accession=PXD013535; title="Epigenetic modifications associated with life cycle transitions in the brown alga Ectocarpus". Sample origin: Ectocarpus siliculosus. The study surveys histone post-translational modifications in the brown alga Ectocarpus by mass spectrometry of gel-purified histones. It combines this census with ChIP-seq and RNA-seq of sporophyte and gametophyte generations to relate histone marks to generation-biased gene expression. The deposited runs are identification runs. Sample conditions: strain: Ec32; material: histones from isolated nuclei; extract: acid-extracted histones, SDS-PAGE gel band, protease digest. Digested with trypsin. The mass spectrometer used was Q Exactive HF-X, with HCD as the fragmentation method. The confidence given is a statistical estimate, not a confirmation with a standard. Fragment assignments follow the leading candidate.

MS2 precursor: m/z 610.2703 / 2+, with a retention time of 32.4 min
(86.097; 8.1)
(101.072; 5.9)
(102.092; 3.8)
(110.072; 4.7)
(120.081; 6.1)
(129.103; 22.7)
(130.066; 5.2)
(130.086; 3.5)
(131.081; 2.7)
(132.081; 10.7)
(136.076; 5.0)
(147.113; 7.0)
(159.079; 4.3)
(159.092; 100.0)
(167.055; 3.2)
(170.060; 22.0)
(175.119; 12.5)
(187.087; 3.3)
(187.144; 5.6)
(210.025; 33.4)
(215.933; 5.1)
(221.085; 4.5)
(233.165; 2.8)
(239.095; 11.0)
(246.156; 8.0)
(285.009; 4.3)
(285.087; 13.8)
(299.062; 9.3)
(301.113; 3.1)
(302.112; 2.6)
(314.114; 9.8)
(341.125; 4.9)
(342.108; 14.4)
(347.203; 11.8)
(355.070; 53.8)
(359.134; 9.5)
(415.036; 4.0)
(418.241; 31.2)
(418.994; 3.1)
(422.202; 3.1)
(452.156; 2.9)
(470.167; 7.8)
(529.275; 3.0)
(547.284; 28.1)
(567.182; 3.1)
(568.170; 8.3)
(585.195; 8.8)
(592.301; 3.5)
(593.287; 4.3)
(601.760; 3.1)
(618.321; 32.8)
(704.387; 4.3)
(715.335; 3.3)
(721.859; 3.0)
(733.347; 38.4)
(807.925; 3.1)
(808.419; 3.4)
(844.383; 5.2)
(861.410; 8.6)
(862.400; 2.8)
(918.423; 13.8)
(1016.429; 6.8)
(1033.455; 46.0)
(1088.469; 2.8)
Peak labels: 101.07 is imm. Q, 159.09 is imm. W, 175.12 is y1+, 246.16 is y2+, 285.09 is b2-NH3+, 301.11 is internal N(+0.98)GQ, 302.11 is b2+, 341.13 is b3-H2O+, 342.11 is b3-NH3+, 347.20 is y3+, 359.13 is b3+, 418.24 is y4+, 422.20 is y8-H2O++, 470.17 is b4-NH3+, 529.28 is y5-H2O+, 547.28 is y5+, 585.20 is b5-NH3+, 601.76 is prec-NH3++, 618.32 is y6+, 715.34 is y7-H2O+, 733.35 is y7+, 844.38 is y8-NH3+, 861.41 is y8+, 918.42 is y9+, 1016.43 is y10-NH3+, 1033.46 is y10+
ID: WN(+0.98)GQDAEATAR - 99%
Modifications: deamidation on N2; Matched intensity: 59%; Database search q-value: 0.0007; Protein's organism: Ectocarpus siliculosus